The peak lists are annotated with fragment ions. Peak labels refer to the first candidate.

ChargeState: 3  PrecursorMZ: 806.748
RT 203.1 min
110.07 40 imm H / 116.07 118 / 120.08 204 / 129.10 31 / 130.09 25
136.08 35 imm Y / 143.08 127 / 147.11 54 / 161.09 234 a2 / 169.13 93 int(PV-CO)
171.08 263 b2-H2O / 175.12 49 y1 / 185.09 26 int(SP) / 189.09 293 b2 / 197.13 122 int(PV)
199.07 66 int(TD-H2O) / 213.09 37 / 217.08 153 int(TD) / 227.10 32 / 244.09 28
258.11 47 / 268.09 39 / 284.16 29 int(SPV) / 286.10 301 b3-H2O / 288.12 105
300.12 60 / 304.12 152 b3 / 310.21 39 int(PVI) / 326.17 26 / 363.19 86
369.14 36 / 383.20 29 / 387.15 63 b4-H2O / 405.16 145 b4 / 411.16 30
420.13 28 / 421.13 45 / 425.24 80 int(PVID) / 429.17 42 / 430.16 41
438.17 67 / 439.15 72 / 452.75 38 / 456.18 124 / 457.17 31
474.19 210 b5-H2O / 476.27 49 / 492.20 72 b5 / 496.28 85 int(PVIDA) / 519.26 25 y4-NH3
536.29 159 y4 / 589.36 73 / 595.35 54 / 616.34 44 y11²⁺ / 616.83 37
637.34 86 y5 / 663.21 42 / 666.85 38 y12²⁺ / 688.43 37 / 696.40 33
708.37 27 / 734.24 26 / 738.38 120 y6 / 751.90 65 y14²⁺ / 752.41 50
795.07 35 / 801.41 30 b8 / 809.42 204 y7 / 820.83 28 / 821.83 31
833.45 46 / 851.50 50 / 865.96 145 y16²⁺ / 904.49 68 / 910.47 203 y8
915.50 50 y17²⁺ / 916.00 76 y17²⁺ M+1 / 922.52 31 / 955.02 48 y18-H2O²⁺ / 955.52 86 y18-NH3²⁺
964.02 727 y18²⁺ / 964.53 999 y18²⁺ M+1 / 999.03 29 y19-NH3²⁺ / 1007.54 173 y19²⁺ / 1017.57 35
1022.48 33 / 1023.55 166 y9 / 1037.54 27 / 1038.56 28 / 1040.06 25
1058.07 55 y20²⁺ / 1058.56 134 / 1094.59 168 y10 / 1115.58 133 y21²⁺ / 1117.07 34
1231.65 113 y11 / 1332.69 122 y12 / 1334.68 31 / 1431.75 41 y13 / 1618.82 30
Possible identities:
  STDTSPVIDAVTHALTATTPYTR	99%
Elemental formula: C104H168N28O38
Monoisotopic mass: 2417.2074 Da
From protein: D-beta-hydroxybutyrate dehydrogenase, mitochondrial (BDH1, Q02338)
Protein's organism: Homo sapiens

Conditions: Sample species: Homo sapiens. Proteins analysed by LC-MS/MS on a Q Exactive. Recorded for this sample: method: Q Exactive, LC-MS/MS. MS/MS fragmentation: HCD.